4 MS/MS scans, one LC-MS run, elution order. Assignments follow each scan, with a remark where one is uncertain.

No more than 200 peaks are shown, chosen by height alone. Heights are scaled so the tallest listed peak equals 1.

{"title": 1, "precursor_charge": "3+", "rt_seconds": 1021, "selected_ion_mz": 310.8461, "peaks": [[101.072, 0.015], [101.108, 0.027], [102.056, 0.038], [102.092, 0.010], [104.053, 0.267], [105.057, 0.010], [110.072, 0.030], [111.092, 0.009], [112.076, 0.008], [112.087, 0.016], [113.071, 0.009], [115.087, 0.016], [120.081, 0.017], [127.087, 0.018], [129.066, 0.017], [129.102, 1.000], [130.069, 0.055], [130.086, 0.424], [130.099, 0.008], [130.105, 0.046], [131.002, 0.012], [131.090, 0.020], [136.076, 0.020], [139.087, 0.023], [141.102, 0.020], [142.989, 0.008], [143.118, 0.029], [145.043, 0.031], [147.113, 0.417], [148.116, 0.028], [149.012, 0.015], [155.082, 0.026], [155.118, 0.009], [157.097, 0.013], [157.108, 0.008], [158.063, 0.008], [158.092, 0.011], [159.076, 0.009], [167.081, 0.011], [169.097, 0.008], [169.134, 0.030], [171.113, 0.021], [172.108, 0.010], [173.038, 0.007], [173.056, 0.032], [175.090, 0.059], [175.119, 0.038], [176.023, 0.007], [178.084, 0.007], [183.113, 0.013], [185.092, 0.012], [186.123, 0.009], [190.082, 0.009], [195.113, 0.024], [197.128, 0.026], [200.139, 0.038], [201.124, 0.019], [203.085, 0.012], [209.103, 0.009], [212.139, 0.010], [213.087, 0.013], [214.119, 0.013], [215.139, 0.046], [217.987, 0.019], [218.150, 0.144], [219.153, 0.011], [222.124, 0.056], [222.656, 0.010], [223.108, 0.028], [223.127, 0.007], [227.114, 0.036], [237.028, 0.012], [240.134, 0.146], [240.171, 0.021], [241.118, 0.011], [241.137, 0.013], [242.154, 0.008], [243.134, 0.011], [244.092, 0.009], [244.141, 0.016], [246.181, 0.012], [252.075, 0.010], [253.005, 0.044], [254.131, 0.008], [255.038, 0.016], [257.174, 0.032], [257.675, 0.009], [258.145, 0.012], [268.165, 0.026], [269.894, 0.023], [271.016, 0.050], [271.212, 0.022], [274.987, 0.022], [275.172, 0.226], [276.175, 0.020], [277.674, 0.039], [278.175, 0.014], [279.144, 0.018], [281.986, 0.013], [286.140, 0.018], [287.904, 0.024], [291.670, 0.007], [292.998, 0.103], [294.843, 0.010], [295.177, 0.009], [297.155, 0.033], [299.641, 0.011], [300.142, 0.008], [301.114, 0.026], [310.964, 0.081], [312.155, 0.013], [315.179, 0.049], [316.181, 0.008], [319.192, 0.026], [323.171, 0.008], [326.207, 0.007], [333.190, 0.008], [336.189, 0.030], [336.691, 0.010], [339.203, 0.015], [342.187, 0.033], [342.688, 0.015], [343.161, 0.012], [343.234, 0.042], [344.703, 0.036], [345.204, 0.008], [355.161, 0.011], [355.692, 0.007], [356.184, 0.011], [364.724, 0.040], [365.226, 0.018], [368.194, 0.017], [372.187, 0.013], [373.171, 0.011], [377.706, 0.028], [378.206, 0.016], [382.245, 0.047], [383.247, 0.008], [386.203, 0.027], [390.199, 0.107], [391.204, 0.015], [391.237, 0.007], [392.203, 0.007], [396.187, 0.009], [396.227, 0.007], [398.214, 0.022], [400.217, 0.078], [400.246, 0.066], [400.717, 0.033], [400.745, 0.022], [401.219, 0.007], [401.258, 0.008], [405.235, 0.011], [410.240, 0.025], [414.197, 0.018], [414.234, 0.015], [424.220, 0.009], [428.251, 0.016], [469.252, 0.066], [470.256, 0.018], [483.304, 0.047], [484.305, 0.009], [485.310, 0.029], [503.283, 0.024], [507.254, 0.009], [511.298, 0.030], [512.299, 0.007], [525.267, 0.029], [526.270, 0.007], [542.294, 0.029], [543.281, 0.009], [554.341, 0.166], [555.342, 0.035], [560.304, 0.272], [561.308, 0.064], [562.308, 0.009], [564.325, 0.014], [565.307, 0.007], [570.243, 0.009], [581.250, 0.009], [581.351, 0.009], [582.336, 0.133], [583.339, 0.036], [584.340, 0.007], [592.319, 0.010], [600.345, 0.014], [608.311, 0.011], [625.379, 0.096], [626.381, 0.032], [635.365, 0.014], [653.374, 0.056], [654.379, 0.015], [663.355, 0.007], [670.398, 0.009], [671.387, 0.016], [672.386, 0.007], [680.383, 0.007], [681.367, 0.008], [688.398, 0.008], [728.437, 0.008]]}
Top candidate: unassigned

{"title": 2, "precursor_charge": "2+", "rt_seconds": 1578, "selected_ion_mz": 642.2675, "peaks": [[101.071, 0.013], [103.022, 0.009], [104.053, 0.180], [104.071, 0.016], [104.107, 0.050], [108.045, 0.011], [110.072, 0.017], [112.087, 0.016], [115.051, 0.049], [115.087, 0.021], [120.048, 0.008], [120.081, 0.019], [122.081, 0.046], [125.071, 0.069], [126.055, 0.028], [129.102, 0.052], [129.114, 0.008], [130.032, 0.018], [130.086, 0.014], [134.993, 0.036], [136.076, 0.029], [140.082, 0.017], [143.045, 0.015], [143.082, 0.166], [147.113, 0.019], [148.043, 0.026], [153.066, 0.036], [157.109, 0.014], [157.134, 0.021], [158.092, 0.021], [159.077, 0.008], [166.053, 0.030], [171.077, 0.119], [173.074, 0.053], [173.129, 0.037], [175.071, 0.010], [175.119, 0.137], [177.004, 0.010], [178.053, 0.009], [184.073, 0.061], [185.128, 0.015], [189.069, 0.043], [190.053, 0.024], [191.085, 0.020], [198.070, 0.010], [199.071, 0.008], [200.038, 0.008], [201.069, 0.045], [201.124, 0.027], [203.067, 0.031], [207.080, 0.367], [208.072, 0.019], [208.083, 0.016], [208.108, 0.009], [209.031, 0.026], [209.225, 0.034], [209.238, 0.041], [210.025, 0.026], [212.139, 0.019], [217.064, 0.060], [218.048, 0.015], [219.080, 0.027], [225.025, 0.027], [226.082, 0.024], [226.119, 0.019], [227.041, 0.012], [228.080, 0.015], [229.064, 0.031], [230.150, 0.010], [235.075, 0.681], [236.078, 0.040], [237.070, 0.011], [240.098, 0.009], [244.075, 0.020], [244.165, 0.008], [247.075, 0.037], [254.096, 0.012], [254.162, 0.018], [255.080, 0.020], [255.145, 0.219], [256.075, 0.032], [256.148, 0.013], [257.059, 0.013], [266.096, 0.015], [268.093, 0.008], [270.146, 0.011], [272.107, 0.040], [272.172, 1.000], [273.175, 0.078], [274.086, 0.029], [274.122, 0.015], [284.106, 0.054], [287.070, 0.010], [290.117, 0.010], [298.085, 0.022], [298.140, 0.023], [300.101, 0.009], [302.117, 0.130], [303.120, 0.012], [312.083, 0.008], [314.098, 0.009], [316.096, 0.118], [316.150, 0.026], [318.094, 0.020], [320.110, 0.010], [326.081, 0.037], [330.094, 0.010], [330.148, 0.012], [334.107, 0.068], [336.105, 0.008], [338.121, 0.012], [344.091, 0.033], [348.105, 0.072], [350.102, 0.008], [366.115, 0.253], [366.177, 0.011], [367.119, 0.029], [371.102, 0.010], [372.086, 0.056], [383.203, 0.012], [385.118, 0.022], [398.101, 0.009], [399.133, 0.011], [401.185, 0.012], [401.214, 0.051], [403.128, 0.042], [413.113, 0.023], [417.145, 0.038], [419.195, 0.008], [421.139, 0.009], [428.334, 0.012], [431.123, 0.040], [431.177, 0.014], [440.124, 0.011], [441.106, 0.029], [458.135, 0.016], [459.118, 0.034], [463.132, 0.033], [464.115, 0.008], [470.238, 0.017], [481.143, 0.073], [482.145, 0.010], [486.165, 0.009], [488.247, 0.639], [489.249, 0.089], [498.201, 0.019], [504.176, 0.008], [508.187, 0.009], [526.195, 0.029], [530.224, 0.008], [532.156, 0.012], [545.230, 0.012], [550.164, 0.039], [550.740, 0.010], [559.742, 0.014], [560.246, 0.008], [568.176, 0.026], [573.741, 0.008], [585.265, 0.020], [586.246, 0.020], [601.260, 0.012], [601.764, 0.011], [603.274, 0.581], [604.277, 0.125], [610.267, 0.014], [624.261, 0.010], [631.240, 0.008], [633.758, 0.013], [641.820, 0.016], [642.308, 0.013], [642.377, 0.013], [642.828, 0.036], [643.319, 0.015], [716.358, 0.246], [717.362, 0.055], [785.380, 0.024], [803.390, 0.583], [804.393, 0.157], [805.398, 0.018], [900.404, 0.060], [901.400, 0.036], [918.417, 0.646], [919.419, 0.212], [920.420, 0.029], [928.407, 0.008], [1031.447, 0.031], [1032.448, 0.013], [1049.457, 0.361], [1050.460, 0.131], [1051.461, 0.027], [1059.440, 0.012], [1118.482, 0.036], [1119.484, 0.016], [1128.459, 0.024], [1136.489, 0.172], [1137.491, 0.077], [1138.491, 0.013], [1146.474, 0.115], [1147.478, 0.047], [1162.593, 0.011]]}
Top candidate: M(ox)SMDSIDSEPR
Confidence: 99%
What each peak is: 272.17 (y2) | 235.08 (b2) | 918.42 (y8) | 488.25 (y4) | 803.39 (y7) | 603.27 (y5) | 207.08 (a2) | 1049.46 (y9) | 366.12 (b3) | 716.36 (y6) | 255.15 (y2-NH3) | 919.42 (y8 13C) | 104.05 (Imm-M) | 1136.49 (y10) | 804.39 (y7 13C) | 175.12 (y1) | 1050.46 (y9 13C) | 302.12 (b3-CH4SO) | 604.28 (y5 13C) | 171.08 (b2-CH4SO) | 316.10 (internal SMD-H2O) | 489.25 (y4 13C) | 273.18 (y2 13C) | 1137.49 (y10 13C) | 481.14 (b4) | 348.11 (b3-H2O) | 334.11 (internal SMD) | 217.06 (b2-H2O) | 900.40 (y8-H2O) | 717.36 (y6 13C) | 401.21 (y3) | 201.07 (internal SM-H2O) | 236.08 (b2 13C) | 550.16 (b5-H2O) | 417.15 (b4-CH4SO) | 247.08 (internal MD) | 173.13 (internal SI-CO) | 1118.48 (y10-H2O) | 901.40 (y8-H2O 13C) | 463.13 (b4-H2O) | 203.07 (internal DS) | 1031.45 (y9-H2O) | 920.42 (y8 13C2) | 367.12 (b3 13C) | 201.12 (internal SI) | 1051.46 (y9 13C2) | 219.08 (internal SM) | 568.18 (b5) | 316.15 (internal DSI) | 785.38 (y7-H2O) | 298.14 (internal DSI-H2O) | 158.09 (y1-NH3) | 586.25 (y5-NH3) | 191.09 (internal SM-CO) | 585.27 (y5-H2O) | 805.40 (y7 13C2) | 254.16 (y2-H2O) | 470.24 (y4-H2O) | 1119.48 (y10-H2O 13C) | 208.08 (a2 13C) | 112.09 (Imm-R-NH3) | 157.11 (y1-H2O) | 610.27 (p-CH4SO++) | 431.18 (internal DSID) | 559.74 (y10-H2O++) | 633.76 (p-NH3++) | 1032.45 (y9-H2O 13C) | 1138.49 (y10 13C2) | 256.15 (y2-NH3 13C) | 303.12 (b3-CH4SO 13C) | 338.12 (a3) | 383.20 (y3-H2O) | 175.07 (internal DS-CO) | 482.15 (b4 13C) | 421.14 (internal SMDS) | 560.25 (y10-H2O++ 13C) | 504.18 (b5-CH4SO) | 120.05 (a1) | 129.11 (Imm-R)

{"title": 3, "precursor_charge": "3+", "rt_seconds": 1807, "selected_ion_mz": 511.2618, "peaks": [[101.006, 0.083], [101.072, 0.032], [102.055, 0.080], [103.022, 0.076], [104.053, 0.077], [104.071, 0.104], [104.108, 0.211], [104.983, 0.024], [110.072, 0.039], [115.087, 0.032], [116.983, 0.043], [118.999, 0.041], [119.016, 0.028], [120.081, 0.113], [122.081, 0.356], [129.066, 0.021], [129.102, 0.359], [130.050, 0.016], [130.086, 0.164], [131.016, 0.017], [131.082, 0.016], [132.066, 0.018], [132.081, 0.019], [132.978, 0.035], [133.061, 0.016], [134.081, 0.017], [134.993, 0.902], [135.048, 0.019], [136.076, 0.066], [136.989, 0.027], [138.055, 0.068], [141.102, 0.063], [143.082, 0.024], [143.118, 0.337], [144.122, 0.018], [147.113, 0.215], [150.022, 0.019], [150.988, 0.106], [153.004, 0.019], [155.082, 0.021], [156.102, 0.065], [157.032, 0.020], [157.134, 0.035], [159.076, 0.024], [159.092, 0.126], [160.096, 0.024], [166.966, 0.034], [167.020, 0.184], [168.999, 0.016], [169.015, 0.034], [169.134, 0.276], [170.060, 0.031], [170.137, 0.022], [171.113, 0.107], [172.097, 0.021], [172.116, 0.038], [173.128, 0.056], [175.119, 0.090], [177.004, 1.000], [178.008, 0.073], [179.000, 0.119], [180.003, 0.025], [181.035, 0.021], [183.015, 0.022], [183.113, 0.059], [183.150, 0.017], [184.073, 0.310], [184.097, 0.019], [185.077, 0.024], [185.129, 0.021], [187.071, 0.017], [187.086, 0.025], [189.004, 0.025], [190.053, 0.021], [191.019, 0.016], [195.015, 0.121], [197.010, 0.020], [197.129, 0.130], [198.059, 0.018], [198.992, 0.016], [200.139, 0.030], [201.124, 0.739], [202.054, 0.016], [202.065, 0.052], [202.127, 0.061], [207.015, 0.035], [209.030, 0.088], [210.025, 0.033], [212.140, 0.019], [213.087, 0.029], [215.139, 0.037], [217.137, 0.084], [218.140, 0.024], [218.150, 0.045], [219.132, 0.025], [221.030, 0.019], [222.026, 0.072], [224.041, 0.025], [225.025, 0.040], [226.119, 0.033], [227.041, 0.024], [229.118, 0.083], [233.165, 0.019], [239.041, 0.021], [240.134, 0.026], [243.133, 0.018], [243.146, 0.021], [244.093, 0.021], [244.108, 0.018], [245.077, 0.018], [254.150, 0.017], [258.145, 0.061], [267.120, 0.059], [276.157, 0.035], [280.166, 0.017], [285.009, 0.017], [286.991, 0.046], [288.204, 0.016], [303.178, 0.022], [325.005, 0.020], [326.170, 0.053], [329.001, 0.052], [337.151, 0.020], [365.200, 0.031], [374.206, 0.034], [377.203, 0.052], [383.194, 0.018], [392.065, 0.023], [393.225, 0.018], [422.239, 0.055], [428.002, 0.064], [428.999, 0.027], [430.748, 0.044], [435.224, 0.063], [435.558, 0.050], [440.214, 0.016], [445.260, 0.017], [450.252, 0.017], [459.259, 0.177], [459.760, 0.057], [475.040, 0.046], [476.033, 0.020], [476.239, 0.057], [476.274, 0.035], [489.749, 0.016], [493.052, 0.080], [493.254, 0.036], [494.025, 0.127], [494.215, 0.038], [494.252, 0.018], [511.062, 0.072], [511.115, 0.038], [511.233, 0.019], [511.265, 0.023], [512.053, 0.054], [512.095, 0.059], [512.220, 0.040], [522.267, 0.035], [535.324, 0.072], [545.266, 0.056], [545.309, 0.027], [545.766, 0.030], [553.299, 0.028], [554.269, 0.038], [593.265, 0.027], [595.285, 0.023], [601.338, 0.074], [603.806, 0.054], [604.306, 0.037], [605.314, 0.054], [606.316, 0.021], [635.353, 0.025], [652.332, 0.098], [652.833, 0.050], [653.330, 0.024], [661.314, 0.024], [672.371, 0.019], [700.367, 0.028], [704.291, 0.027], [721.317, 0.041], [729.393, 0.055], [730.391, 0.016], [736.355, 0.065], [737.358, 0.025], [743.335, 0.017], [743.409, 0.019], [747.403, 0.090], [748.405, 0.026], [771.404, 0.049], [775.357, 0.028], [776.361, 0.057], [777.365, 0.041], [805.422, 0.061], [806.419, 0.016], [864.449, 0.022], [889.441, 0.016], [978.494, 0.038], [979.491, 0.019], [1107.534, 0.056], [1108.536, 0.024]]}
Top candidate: DIPVENKMEVTEK
Confidence: 99%
What each peak is: 201.12 (a2) | 129.10 (y1-H2O) | 147.11 (y1) | 130.09 (y1-NH3) | 652.33 (y11++) | 229.12 (b2) | 102.06 (Imm-E) | 104.05 (Imm-M) | 736.36 (y6) | 435.22 (y11+++) | 258.15 (y2-H2O) | 202.13 (a2 13C) | 545.27 (y9-H2O++) | 1107.53 (y9) | 605.31 (y5) | 603.81 (y10++) | 326.17 (b3) | 377.20 (y3) | 652.83 (y11++ 13C) | 435.56 (y11+++ 13C) | 554.27 (y9++) | 978.49 (y8) | 604.31 (y10++ 13C) | 476.27 (y4) | 276.16 (y2) | 545.77 (y9-H2O++ 13C) | 700.37 (y12-NH3++) | 737.36 (y6 13C) | 1108.54 (y9 13C) | 653.33 (y11++ 13C2) | 864.45 (y7) | 606.32 (y5 13C) | 979.49 (y8 13C) | 489.75 (y8++)

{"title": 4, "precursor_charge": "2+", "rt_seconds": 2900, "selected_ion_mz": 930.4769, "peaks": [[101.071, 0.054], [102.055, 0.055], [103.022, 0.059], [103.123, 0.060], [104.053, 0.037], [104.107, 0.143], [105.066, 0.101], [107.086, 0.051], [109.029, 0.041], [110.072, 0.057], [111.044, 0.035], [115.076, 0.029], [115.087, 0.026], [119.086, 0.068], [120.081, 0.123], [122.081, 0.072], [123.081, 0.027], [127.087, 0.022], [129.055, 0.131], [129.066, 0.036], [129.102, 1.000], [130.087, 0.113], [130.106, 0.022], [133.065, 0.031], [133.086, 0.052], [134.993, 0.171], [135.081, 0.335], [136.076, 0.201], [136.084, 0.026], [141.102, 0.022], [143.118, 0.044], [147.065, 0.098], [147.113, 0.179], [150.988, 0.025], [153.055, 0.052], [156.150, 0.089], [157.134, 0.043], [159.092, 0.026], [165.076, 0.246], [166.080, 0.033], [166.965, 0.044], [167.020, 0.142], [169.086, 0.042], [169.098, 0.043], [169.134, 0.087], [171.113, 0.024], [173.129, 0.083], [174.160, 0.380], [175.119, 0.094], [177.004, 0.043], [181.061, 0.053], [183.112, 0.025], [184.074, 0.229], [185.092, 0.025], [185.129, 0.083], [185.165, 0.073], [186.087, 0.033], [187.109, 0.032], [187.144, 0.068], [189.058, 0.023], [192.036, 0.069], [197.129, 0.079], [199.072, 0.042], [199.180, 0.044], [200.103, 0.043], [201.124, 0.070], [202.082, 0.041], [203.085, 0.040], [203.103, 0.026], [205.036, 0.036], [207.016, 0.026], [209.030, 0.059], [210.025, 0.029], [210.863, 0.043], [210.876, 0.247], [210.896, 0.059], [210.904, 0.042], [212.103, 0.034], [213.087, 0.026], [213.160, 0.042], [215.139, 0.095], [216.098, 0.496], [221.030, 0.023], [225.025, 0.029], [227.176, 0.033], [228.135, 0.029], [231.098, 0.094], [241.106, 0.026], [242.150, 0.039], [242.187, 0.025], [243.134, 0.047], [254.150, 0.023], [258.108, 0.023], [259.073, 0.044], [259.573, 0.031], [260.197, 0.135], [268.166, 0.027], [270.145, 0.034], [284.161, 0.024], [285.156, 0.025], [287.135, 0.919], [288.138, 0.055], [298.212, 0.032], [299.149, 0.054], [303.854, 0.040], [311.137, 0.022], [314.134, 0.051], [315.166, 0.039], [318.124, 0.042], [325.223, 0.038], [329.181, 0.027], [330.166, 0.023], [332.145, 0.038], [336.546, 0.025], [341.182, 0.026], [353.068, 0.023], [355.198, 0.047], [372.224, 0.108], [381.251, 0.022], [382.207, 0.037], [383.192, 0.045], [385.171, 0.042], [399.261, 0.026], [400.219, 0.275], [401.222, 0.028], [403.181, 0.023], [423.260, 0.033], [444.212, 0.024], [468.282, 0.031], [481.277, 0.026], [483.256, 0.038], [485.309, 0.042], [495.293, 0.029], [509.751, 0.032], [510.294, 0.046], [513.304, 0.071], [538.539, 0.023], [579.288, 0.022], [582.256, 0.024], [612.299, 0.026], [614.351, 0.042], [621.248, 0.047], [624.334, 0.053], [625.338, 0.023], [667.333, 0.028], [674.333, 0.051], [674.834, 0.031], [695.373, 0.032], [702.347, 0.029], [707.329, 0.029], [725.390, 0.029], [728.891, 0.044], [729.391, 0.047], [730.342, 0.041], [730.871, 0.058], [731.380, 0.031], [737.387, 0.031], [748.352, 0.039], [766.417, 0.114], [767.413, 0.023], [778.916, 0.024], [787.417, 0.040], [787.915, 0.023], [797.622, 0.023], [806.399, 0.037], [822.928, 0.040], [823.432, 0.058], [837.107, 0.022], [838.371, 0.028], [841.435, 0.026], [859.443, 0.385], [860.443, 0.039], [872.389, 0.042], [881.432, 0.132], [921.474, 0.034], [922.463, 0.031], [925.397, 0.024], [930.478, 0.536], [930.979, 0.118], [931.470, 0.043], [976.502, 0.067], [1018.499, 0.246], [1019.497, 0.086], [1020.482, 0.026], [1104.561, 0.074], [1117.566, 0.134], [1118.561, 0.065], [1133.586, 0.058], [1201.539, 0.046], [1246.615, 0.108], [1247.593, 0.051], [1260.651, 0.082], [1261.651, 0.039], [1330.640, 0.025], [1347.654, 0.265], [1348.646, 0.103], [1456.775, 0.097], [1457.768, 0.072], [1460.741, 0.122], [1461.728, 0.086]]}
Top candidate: SQALLTEVHDAANSYLK
Confidence: 99%
What each peak is: 129.10 (y1-H2O) | 287.14 (b3) | 930.48 (p++) | 216.10 (b2) | 400.22 (b4) | 1347.65 (y12) | 1018.50 (y9) | 136.08 (Imm-Y) | 147.11 (y1) | 260.20 (y2) | 1117.57 (y10) | 881.43 (y8) | 1460.74 (y13) | 930.98 (p++ 13C) | 766.42 (y7) | 130.09 (y1-NH3) | 372.22 (a4) | 1246.62 (y11) | 1348.65 (y12 13C) | 1019.50 (y9 13C) | 513.30 (b5) | 1118.56 (y10 13C) | 823.43 (y15++ 13C) | 730.87 (y13++) | 110.07 (Imm-H) | 102.06 (Imm-E) | 288.14 (b3 13C) | 101.07 (Imm-Q) | 624.33 (y5) | 674.33 (y12++) | 510.29 (y4) | 383.19 (b4-NH3) | 199.07 (b2-NH3) | 485.31 (a5) | 614.35 (b6) | 787.42 (y14++) | 822.93 (y15++) | 382.21 (b4-H2O) | 921.47 (p-H2O++) | 423.26 (y3) | 509.75 (y9++) | 695.37 (y6) | 298.21 (internal ALL) | 674.83 (y12++ 13C) | 495.29 (b5-H2O) | 725.39 (b7-H2O) | 401.22 (b4 13C) | 399.26 (internal ALLT) | 1330.64 (y12-NH3) | 242.19 (y2-H2O) | 625.34 (y5 13C) | 330.17 (internal TEV) | 258.11 (internal DAA) | 767.41 (y7 13C) | 787.92 (y14++ 13C) | 130.11 (y1-H2O 13C)

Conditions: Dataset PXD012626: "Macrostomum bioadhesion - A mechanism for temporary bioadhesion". Organism(s): Macrostomum lignano. The study identifies the proteins behind temporary adhesion in the flatworm Macrostomum lignano. Adhesive footprints from intact and tail-amputated worms, deglycosylated tail tissue, and lectin PNA pull-downs with blocked-lectin controls were analysed by LC-MS/MS after digestion with different proteases. Sample conditions: strain: DV1. enzyme=trypsin. Instrument: Q Exactive (fragmentation by HCD).